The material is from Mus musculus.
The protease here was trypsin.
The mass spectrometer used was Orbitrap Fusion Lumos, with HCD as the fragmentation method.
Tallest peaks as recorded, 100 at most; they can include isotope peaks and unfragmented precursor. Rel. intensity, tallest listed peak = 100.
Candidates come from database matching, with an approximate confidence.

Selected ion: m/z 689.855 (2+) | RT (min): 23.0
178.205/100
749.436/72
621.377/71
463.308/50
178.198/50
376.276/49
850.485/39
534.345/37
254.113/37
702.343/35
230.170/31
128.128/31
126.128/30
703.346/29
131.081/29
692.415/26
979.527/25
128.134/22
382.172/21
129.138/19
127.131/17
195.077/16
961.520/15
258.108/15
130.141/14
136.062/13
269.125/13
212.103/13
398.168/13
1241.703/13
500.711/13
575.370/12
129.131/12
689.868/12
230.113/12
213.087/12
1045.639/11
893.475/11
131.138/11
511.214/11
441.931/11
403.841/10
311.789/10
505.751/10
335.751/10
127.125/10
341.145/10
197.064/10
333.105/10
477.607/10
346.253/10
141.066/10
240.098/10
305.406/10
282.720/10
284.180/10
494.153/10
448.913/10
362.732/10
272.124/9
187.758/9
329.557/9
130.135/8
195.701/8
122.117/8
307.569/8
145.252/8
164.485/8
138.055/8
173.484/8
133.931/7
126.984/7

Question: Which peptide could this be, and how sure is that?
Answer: [Acetyl]-AGTQETGASASK[TMT6plex]
Estimated confidence: 0.99

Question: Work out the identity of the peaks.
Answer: tag reporter (126.128), tag reporter (127.125), tag reporter (127.131), tag reporter (128.128), tag reporter (128.134), tag reporter (129.131), tag reporter (129.138), tag reporter (130.135), tag reporter (130.141), tag reporter (131.138), TQ-H2O internal (212.103), TQ internal (230.113), whole tag (230.170), QE-H2O internal (240.098), b3-H2O (254.113), QE internal (258.108), b3 (272.124), y1 (376.276), b4-H2O (382.172), y2 (463.308), b5-H2O (511.214), y3 (534.345), y4 (621.377), y5 (692.415), y6 (749.436), y7 (850.485), y8-H2O (961.520), y8 (979.527)

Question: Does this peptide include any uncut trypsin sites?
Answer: No, none.